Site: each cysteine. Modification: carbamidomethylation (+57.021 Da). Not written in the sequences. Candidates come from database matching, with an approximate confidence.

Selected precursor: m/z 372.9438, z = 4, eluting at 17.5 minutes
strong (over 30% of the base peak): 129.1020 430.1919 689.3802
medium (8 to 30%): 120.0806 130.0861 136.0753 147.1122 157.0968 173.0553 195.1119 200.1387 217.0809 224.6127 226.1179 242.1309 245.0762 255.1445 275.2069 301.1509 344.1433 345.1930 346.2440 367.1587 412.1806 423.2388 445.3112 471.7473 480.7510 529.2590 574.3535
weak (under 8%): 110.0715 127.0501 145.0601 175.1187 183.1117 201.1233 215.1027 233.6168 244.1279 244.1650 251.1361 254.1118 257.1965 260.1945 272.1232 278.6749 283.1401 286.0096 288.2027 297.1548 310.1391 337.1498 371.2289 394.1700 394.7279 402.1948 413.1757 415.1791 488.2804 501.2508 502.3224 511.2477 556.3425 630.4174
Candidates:
1. KGDEVDGVDEVAKK (near certain, 99%)
Chemical formula: C62H105N17O25
Theoretical neutral mass: 1487.7468 Da
Precursor mass error: -0.4 ppm
Bond coverage: 11 of 13
Organism: Homo sapiens
Observed mass: 1487.746 Da
Stretches of unproven order: K1-D3
Explained peaks:
  147.1122 y1
  275.2069 y2
  346.2440 y3
  445.3112 y4
  574.3535 y5
  689.3802 y6
  345.1930 y6²⁺
  394.7279 y7²⁺
  423.2388 y8²⁺
  480.7510 y9²⁺
  301.1509 b3
  430.1919 b4
  529.2590 b5
  129.1020 y1-H2O
  130.0861 y1-NH3
  257.1965 y2-H2O
  556.3425 y5-H2O
  278.6749 y5-H2O²⁺
  471.7473 y9-H2O²⁺
  283.1401 b3-H2O
  412.1806 b4-H2O
  511.2477 b5-H2O
  402.1948 a4
  145.0601 int GD-CO
  157.0968 int GV
  173.0553 int GD
  200.1387 int AK
  215.1027 int VD
  217.0809 int DE-CO
  245.0762 int DE
  272.1232 int VDG
  344.1433 int DEV
  415.1791 int DEVA

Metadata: Species: Homo sapiens. Sample conditions: strain: K562; treatment: none (nuclear proteome); extract: nuclear extract, FASP digest; method: label-free, SAX fractionation; fraction: SAX pH 6. Digestion protease: trypsin. The fragmentation method was HCD.